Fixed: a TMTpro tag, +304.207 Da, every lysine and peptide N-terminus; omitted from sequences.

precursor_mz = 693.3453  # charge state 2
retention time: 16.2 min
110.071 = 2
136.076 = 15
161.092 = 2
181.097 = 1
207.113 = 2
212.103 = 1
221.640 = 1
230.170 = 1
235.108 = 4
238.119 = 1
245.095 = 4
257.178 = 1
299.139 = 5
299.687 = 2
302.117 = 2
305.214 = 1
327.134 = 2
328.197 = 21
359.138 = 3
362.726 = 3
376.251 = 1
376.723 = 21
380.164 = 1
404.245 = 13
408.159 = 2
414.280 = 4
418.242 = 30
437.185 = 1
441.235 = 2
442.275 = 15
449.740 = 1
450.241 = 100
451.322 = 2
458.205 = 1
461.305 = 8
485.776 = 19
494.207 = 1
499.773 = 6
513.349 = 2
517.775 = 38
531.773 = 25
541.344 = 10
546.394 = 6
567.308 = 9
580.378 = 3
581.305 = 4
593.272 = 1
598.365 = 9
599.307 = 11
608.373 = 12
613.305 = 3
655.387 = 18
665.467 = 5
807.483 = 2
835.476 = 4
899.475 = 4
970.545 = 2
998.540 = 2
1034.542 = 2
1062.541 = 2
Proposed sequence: HVGGPM(+15.99)YYAA
Assignment confidence: 95%
Close rivals: none found
Calculated mass: 1384.6770 Da
Error: -0.7 ppm
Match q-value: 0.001
Termini: one end was not made by the enzyme
Residues whose order the peaks leave open: none
Identified fragments: y2 161.09, b1 442.28, b2 541.34, b3 598.37, b4 655.39, b5²⁺ 376.72, b6 899.48, b6²⁺ 450.24, b7 1062.54, b7²⁺ 531.77, b8²⁺ 613.31, b6-CH4SO 835.48, b6-H2O²⁺ 441.24, b7-CH4SO 998.54, a1 414.28, a2 513.35, a7 1034.54, internal YA-CO 207.11, internal GGP 212.10, internal YA 235.11, internal PM(+15.99) 245.10, internal YY-CO 299.14, internal GPM(+15.99) 302.12, internal YY 327.13, internal GGPM(+15.99) 359.14, internal PM(+15.99)Y 408.16, Imm-H 110.07, Imm-Y 136.08, whole tag 305.21

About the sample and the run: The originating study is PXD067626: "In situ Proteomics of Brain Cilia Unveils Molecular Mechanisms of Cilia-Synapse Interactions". The sample was obtained from Mus musculus. Experimental condition: extract: streptavidin-enriched biotinylated proteins; fraction: fraction 4. Protein digestion was performed with trypsin. MS2 fragmentation method: HCD.